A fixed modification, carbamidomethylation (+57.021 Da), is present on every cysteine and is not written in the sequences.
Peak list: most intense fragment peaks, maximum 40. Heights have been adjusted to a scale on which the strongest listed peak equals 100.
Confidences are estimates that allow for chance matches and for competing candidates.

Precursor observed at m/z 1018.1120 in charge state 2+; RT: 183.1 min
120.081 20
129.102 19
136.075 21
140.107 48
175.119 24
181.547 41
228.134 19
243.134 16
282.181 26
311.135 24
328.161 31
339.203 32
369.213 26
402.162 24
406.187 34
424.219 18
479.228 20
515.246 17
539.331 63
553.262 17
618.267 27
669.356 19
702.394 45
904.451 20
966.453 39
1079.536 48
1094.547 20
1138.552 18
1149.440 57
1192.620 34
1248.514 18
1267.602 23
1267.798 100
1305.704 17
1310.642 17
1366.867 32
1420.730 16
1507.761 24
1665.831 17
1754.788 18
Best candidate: QAQIEVVPSASALIIKALK[Propionyl]
ID confidence: 0.25
Peak assignments: 311.135 = b3-NH3; 328.161 = b3; 424.219 = b4-NH3; 553.262 = b5-NH3; 669.356 = b6; 1267.798 = y12; 1366.867 = y13

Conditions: The study's record names Escherichia coli and Homo sapiens. Enzyme used for proteolysis: trypsin. Spectra from Orbitrap Eclipse, fragmentation method HCD.